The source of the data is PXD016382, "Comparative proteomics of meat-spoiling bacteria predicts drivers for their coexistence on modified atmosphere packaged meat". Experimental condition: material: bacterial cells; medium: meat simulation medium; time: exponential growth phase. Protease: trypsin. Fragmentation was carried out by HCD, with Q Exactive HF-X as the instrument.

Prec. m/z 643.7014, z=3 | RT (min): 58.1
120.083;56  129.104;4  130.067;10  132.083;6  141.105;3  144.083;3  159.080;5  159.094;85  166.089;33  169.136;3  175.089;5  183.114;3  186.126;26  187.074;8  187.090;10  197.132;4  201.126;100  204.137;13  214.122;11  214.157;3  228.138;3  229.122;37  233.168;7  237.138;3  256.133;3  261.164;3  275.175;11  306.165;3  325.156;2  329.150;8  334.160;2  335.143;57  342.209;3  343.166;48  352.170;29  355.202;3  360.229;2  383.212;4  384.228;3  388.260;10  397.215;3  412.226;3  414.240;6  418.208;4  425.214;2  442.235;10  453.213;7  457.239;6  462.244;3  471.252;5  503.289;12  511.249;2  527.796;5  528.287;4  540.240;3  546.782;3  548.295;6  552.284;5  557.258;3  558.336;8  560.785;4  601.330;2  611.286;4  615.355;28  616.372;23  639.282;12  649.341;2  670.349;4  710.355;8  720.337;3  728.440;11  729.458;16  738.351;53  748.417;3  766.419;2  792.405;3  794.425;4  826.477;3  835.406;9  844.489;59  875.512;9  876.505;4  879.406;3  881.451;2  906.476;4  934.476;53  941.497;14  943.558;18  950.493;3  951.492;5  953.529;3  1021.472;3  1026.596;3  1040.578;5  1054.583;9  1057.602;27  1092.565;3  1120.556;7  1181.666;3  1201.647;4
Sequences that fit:
* DPARPIGSFIFLGPTGVGK (90%)
Mods: none; Intensity explained: 18%; Backbone bonds with an ion: 8 of 18; Neutral mass: 1928.082 Da
Identified fragments:
- 204.137: y2+
- 360.229: y4+
- 558.336: y6+
- 615.355: y7+
- 728.440: y8+
- 875.512: y9+
- 794.425: b8+
- 941.497: b9+
- 471.252: b9++
- 1054.583: b10+
- 527.796: b10++
- 1201.647: b11+
- 601.330: b11++
- 129.104: y1-H2O+
- 186.126: y2-H2O+
- 462.244: b9-H2O++
- 256.133: a3+
- 120.083: immonium F
Probably mixed in: DINVDIIDLAGK/2 at m/z 643.36, with b2+ 229.122, y3+ 275.175, b3+ 343.166, y4+ 388.260, b4+ 442.235, y5+ 503.289, y6+ 616.372, b6+ 670.349, y7+ 729.458, y8+ 844.489, y9+ 943.558, y10+ 1057.602